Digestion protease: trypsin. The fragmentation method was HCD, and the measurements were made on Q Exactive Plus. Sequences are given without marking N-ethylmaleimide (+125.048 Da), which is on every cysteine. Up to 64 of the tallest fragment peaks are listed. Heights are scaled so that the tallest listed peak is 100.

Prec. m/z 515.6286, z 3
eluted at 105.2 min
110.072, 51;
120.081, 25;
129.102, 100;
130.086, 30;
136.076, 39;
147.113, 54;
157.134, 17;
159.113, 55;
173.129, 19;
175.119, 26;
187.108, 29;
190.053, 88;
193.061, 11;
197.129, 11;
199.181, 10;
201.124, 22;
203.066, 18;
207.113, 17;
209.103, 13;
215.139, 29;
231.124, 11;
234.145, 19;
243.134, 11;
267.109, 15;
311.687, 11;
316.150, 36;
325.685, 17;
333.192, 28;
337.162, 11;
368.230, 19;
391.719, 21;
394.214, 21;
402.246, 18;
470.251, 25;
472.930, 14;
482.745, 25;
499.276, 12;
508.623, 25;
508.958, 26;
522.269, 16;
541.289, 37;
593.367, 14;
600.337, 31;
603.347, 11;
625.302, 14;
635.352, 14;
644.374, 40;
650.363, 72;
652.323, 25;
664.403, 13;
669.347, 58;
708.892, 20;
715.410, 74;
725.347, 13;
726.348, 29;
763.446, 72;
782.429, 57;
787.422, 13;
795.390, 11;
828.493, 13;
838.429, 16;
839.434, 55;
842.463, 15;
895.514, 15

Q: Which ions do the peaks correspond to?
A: 129.102 -> y1-H2O+, 763.446 -> b7+, 650.363 -> b6+, 669.347 -> y5+, 782.429 -> y6+, 147.113 -> y1+, 110.072 -> imm H, 541.289 -> y4+, 130.086 -> y1-NH3+, 333.192 -> y2+, 470.251 -> y3+, 652.323 -> y5-NH3+, 391.719 -> y6++, 708.892 -> y12++, 325.685 -> b6++, 895.514 -> y7+, 472.930 -> y12+++, 337.162 -> int. QAH

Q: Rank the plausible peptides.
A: {"KHEIAAIIQAHWK": "almost certain"}